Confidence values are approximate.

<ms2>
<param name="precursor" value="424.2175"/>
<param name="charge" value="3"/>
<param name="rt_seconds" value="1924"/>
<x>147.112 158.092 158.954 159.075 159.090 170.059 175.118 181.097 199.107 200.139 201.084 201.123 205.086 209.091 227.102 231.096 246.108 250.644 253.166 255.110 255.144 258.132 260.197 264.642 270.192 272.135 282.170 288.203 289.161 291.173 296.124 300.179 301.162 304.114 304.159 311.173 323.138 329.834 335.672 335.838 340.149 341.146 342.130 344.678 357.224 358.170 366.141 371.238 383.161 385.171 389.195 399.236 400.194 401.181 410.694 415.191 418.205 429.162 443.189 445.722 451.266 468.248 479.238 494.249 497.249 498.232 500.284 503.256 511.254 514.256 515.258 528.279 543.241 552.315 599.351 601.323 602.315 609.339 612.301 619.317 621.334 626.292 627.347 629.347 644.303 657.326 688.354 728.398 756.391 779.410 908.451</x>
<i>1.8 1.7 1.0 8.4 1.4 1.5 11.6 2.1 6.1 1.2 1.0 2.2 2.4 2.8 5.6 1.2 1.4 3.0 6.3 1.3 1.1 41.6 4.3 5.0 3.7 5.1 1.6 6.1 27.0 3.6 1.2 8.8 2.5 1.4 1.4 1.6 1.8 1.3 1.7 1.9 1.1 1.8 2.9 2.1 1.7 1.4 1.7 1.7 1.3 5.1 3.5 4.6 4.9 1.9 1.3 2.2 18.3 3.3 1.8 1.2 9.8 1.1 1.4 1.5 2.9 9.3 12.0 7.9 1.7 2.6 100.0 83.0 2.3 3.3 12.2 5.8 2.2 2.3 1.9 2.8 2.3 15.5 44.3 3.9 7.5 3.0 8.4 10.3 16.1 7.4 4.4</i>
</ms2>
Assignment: IREEVEPENR, high
Modified residues: none | Molecular formula: C52H87N17O20 | Monoisotopic mass: 1269.6313 Da | Cleavages seen: 8 of 9 | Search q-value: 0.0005 | Order taken from the database: I1-R2
Fragment annotation: y1 at 175.118, y2 at 289.161, y3 at 418.205, y4 at 515.258, y4²⁺ at 258.132, y5 at 644.303, b2 at 270.192, b3 at 399.236, b4 at 528.279, b4²⁺ at 264.642, b5 at 627.347, b6 at 756.391, y1-NH3 at 158.092, y2-NH3 at 272.135, y3-H2O at 400.194, y3-NH3 at 401.181, y4-H2O at 497.249, y4-NH3 at 498.232, y5-H2O at 626.292, b2-NH3 at 253.166, b4-NH3 at 511.254, b5-H2O at 609.339, a3 at 371.238, a4 at 500.284, a5 at 599.351, a6 at 728.398, EP-CO internal at 199.107, EP-H2O internal at 209.091, EP internal at 227.102, PEN-H2O internal at 323.138, PEN internal at 341.146

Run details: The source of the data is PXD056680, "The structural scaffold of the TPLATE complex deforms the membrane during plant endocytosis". Taxon: Arabidopsis thaliana. The study determines the structure and flexibility of the plant TPLATE endocytic complex by integrative structural approaches including crosslinking mass spectrometry. Purified TPLATE complex crosslinked with DSSO in solution, reduced, alkylated, Trypsin/LysC digested; nanoLC on 50 cm μPAC C18 column, Orbitrap Fusion Lumos data-dependent acquisition with stepped HCD. Digestion of the proteins employed trypsin.